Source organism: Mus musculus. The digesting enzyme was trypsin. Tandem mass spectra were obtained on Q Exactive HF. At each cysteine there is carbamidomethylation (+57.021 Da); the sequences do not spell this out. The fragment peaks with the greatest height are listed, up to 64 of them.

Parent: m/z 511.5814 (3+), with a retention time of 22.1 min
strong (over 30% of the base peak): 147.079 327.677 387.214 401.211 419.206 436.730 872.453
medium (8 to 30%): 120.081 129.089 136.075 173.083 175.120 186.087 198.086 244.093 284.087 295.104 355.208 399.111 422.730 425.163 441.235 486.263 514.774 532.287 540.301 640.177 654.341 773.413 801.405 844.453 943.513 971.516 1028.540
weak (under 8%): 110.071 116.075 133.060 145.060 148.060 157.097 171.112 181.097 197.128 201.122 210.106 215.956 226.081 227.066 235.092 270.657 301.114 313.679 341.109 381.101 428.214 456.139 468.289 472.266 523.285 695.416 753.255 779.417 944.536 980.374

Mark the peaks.
y(2)+: 147.08
b(3)+: 441.24
b(4)+: 540.30
b(4)++: 270.66
b(5)+: 654.34
b(5)++: 327.68
b(6)+: 801.41
b(6)++: 401.21
b(7)+: 872.45
b(7)++: 436.73
b(8)+: 971.52
b(8)++: 486.26
b(9)+: 1028.54
b(9)++: 514.77
y(3)-H2O+: 244.09
b(4)-NH3+: 523.29
b(7)-NH3++: 428.21
a(6)+: 773.41
a(7)+: 844.45
int(VG): 157.10
int(AV): 171.11
int(GQ): 186.09
int(GQD): 301.11
imm H: 110.07
imm F: 120.08

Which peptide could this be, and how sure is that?
RFHVNFAVGQDDGA (confidence 99%)

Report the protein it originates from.
Galectin-4 (Lgals4, Q8K419), residues 45 to 58; it is shared, with other genes numbering 1.

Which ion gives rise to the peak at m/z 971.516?
m/z: 971.516 | Ion: b(8)+ | Description: the first 8 residues (RFHVNFAV), charge 1+